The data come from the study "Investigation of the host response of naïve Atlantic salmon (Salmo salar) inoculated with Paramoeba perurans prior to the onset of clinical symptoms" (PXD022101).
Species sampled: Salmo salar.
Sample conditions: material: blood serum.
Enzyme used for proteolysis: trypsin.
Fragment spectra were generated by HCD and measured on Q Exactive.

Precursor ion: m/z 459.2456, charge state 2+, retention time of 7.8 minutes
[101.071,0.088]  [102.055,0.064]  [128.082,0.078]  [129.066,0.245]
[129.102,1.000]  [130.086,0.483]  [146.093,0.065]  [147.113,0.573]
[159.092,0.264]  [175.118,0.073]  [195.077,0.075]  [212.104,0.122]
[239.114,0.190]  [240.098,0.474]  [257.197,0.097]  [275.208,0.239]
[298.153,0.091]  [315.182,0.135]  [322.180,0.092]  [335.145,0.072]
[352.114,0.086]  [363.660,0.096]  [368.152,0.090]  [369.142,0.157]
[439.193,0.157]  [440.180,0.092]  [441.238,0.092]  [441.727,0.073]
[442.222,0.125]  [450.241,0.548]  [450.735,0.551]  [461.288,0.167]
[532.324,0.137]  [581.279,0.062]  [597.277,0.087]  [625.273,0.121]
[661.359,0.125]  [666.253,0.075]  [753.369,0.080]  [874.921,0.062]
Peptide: QQEAWKK [99%]
Modified residues: none
Elemental formula: C41H64N12O12
Monoisotopic mass: 916.4767 Da
Mass error: -0.0 ppm
Bonds covered: 4 of 6
Protein: Leucine-rich repeat-containing protein DDB_G0290503 isoform X1 (LOC106569441, A0ABM3CUI0)
Neutral mass: 916.477 Da
Order not shown by the fragments: Q1-E3
Identified fragments:
101.071  a1
102.055  immonium E
129.102  y1-H2O
130.086  y1-NH3
147.113  y1
159.092  immonium W
239.114  b2-H2O
240.098  b2-NH3
257.197  y2-H2O
275.208  y2
315.182  int. WK
322.180  y5-H2O²⁺
369.142  b3-NH3
439.193  b4-H2O
440.180  b4-NH3
450.241  prec-H2O²⁺
450.735  prec-NH3²⁺
461.288  y3
532.324  y4
625.273  b5-H2O
753.369  b6-H2O